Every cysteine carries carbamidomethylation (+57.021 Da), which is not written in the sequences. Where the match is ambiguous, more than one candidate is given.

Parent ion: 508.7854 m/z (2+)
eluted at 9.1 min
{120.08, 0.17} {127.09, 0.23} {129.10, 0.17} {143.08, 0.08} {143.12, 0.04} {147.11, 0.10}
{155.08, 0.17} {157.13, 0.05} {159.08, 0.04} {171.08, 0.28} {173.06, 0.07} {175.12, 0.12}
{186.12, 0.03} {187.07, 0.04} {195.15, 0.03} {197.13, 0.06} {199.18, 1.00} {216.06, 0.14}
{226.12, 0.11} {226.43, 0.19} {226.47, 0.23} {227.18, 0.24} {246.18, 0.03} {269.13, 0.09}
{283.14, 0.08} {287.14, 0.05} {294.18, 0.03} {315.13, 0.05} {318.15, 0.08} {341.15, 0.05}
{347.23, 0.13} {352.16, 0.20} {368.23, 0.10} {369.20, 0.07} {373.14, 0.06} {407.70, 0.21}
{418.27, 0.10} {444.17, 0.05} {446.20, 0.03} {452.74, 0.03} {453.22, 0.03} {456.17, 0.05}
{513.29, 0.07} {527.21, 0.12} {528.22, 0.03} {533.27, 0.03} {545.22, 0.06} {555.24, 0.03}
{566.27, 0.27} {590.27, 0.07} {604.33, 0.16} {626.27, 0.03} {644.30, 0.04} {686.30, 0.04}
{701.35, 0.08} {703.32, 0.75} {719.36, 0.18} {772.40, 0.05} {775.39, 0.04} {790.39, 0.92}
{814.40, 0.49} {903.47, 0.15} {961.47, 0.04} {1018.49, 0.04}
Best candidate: IIADADATVK (confidence 99%)
Modified residues: none
Chemical formula: C44H77N11O16
Theoretical neutral mass: 1015.5550 Da
Error: +1.2 ppm
Share of listed intensity explained: 38%
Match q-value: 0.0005
Protein match: Laminin subunit alpha-2 (LAMA2, P24043)
Protein positions: 2091-2100
Fragment ions:
147.11  y1
246.18  y2
347.23  y3
418.27  y4
604.33  y6
719.36  y7
790.39  y8
903.47  y9
227.18  b2
129.10  y1-H2O
701.35  y7-H2O
772.40  y8-H2O
199.18  a2
373.14  int. ADAD

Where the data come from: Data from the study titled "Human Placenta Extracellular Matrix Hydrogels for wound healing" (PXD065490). This sample is of Homo sapiens origin. Sample details: material: decellularized placental extracellular matrix. The digesting enzyme was trypsin. The instrument used was Orbitrap Exploris 480.